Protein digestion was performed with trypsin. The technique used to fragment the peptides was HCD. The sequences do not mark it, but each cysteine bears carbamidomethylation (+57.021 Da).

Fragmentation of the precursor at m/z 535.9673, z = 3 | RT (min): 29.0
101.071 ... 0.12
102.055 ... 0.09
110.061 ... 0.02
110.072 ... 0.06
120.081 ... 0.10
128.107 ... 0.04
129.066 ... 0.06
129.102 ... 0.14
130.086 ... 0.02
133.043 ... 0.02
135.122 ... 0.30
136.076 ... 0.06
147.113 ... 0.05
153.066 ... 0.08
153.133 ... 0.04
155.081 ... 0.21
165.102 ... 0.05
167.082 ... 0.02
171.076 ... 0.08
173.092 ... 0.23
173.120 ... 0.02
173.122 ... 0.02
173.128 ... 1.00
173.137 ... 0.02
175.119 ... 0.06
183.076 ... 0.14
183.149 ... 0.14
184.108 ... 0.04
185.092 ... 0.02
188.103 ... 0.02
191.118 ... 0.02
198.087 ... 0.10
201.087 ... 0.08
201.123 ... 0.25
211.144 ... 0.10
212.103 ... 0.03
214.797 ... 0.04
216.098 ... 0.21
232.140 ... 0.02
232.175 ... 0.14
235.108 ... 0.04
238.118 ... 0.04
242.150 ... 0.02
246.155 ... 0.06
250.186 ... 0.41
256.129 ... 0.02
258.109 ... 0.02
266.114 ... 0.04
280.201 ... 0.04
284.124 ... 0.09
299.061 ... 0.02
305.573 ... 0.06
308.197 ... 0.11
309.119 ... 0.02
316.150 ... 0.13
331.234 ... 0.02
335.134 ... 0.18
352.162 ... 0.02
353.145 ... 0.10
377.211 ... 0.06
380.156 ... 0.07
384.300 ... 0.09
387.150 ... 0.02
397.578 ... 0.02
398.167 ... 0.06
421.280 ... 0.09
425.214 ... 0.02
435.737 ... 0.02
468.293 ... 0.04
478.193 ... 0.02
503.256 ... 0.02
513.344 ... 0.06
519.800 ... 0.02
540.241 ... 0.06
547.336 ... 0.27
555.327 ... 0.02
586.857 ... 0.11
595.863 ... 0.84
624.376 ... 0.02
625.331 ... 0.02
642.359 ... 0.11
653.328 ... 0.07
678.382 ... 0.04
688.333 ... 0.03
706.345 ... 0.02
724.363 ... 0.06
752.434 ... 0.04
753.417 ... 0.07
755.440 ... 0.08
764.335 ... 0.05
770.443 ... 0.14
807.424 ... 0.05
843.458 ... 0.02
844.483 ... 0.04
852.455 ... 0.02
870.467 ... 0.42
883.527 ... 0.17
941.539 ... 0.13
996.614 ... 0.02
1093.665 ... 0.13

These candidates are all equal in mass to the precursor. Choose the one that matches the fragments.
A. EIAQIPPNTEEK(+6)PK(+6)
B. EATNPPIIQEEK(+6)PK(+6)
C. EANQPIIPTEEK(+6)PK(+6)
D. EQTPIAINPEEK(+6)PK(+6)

The answer is B. Counting the matched b and y ions gives 4 for A, 11 for B, 7 for C and 7 for D.

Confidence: 99%
What each peak is: [(595.863, "y10^2"), (250.186, "y2"), (135.122, "y1-H2O"), (547.336, "y9^2"), (173.092, "a2"), (883.527, "y7"), (232.175, "y2-H2O"), (183.076, "b2-H2O"), (770.443, "y6"), (1093.665, "y9"), (101.071, "Imm-Q"), (586.857, "y10-H2O^2"), (308.197, "internal PPI"), (384.300, "y3"), (102.055, "a1"), (421.280, "internal PPII"), (284.124, "b3-H2O"), (201.087, "b2"), (753.417, "y6-NH3"), (377.211, "y6-NH3^2"), (398.167, "b4-H2O"), (513.344, "y4"), (752.434, "y6-H2O"), (153.133, "y1"), (678.382, "internal PPIIQE"), (387.150, "internal QEE"), (706.345, "b7-NH3"), (996.614, "y8"), (624.376, "y5-H2O")]